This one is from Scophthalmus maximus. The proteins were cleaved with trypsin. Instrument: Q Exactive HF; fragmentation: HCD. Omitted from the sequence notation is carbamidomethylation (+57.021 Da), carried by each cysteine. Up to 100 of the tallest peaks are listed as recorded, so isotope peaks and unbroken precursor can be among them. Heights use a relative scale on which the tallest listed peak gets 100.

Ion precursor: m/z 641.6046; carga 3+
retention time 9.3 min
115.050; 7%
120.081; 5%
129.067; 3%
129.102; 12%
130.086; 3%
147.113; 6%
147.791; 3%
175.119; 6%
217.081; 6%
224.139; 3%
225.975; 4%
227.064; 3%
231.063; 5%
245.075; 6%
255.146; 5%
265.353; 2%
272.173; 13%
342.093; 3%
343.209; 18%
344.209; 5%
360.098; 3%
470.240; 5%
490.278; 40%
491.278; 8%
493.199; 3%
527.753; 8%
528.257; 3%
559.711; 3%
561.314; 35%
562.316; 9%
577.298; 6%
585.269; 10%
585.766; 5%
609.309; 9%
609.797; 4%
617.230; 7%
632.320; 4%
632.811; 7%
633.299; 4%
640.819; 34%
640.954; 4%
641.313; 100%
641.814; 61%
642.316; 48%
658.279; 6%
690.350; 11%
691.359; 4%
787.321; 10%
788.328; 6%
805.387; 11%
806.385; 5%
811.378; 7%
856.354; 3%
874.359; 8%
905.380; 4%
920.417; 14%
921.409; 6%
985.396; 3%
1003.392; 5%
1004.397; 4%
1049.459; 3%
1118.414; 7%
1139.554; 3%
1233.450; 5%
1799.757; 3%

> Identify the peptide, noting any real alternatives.
1. GGGGGKEDESEDDEAFAPR, confident, 99%

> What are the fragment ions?
175.119: y1, 272.173: y2, 343.209: y3, 490.278: y4, 561.314: y5, 690.350: y6, 805.387: y7, 920.417: y8, 1049.459: y9, 115.050: b2, 658.279: b8, 787.321: b9, 874.359: b10, 1003.392: b11, 1118.414: b12, 559.711: b12++, 1233.450: b13, 617.230: b13++, 255.146: y2-NH3, 856.354: b10-H2O, 985.396: b11-H2O, 493.199: b11-H2O++, 217.081: int. ES, 227.064: int. ED-H2O, 231.063: int. DD, 245.075: int. ED, 120.081: imm F, 344.209: y3 M+1, 491.278: y4 M+1, 562.316: y5 M+1, 691.359: y6 M+1, 788.328: b9 M+1, 806.385: y7 M+1, 1004.397: b11 M+1

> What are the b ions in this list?
b2, b8, b9, b10, b11, b12 and b13.